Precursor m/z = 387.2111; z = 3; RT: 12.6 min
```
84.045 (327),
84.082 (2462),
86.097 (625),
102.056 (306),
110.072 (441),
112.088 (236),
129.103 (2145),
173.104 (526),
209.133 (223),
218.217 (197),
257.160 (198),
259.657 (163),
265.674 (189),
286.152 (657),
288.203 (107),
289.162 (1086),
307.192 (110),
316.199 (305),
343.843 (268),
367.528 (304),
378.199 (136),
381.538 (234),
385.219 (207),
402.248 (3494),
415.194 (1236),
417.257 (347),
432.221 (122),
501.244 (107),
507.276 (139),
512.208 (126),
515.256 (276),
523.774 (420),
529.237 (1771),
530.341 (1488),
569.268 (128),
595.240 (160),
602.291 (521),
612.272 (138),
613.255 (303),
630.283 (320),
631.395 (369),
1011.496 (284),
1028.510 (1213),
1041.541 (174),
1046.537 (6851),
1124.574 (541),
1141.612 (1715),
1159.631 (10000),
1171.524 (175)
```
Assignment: REENTKNRI
Conf.: very high, 99%
Modifications: none
From protein: RNA polymerase II-associated protein 3 (RPAP3, Q9H6T3)
Position in protein: 77-85
Residues the ladder does not order: R1-E2, R8-I9
Fragment assignments: 84.045 imm(E-H2O), 84.082 imm(K-NH3), 86.097 imm(L/I), 102.056 imm(E), 112.088 imm(R-NH3), 257.160 y4-NH3²⁺, 265.674 y4²⁺, 286.152 b2, 288.203 y2, 307.192 y5-H2O²⁺, 316.199 y5²⁺, 381.538 precursor-NH3³⁺, 385.219 y3-NH3, 402.248 y3, 415.194 b3, 501.244 a4, 512.208 b4-NH3, 529.237 b4, 530.341 y4, 602.291 a5, 612.272 b5-H2O, 613.255 b5-NH3, 630.283 b5, 631.395 y5, 1011.496 b8-NH3

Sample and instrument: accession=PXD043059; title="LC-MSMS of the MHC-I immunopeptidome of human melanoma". The biological source of the sample is Homo sapiens. Conditions of this sample: extract: MHC class I immunoprecipitated peptides. The spectra come from peptides that were not subjected to protease digestion. Data were collected on orbitrap.